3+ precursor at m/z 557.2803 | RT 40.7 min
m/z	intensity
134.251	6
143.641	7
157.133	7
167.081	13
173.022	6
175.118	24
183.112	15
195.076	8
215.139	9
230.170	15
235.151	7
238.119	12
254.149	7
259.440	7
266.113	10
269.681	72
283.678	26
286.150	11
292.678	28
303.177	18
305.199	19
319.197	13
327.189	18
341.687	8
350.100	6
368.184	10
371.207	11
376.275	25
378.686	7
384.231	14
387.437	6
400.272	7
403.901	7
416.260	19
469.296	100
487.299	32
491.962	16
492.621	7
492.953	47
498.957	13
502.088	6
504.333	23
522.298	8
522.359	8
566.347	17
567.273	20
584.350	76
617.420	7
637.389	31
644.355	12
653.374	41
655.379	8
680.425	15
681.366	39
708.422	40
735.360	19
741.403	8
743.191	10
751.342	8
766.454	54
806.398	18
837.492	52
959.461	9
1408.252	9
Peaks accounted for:
y1	175.118
y2	303.177
y3	416.260
y4	487.299
y5	584.350
y5++	292.678
y6	751.342
b2	400.272
b3	567.273
b5	735.360
b6	806.398
y2-NH3	286.150
y6-H3PO4	653.374
y6-H3PO4++	327.189
y7-H3PO4	766.454
y8-H3PO4	837.492
b3-H3PO4	469.296
b4-H3PO4	566.347
b5-H3PO4	637.389
b6-H3PO4	708.422
intact tag	230.170
Best candidate: [TMT6plex]-GLS[Phospho]PAALS[Phospho]PALQR
Confidence: near certain, 99%
Modifications: a TMT 6/10/11-plex tag on the N-terminus, phosphorylation on S3 and phosphorylation on S8
Formula: C64[13C]4H119N18[15N]O25P2
Mass error: -0.8 ppm
Explained intensity: 52%
Bond coverage: 10 of 12
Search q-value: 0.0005
Species: Danio rerio
Measured neutral mass: 1668.819 Da
Residues the ladder does not order: G1-L2, P4-A5

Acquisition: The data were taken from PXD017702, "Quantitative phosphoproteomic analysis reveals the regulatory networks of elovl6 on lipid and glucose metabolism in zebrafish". Derived from Danio rerio. The sample: material: liver; extract: IMAC phosphopeptide enrichment; tmt mix: wild type and elovl6 knockout livers. For digestion, trypsin was used. Precursors were fragmented using HCD; instrument: Q Exactive Plus.